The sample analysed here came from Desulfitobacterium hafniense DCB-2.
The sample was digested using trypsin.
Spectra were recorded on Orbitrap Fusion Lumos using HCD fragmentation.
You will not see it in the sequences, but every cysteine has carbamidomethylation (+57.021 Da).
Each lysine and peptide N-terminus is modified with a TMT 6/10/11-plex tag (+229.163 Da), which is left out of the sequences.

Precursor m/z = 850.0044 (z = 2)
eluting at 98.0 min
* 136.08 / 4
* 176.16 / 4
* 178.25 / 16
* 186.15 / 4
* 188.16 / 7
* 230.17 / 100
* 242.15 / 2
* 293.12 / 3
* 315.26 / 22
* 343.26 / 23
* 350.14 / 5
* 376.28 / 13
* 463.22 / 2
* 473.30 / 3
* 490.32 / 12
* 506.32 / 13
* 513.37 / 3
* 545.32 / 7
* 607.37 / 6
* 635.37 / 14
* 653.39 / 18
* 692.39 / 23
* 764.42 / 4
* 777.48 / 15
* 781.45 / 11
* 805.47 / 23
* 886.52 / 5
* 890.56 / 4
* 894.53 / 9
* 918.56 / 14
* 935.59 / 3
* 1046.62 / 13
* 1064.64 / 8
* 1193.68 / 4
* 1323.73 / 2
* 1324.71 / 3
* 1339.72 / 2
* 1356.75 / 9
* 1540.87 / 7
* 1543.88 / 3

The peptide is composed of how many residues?
Peptide length = 10 residues.

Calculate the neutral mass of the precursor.
(m/z − 1.00728) × 2 = 1697.994 Da.

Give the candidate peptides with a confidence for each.
IYEGLLQYNK, probability 99%

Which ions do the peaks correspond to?
136.08 imm(Y); 230.17 cleaved tag; 242.15 LQ internal; 293.12 YE internal; 315.26 a1; 343.26 b1; 350.14 YEG internal; 376.28 y1; 463.22 YEGL internal; 473.30 y2-NH3; 490.32 y2; 506.32 b2; 607.37 a3; 635.37 b3; 653.39 y3; 692.39 b4; 764.42 y4-NH3; 777.48 a5; 781.45 y4; 805.47 b5; 890.56 a6; 894.53 y5; 918.56 b6; 1046.62 b7; 1064.64 y7; 1193.68 y8; 1323.73 b9; 1339.72 y9-NH3; 1356.75 y9

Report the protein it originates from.
4-phytase (Dhaf_0453, B8G1Z7), residues 75 to 84.

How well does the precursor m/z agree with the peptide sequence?
Using the theoretical m/z of 849.9952, one obtains an error of +10.8 ppm.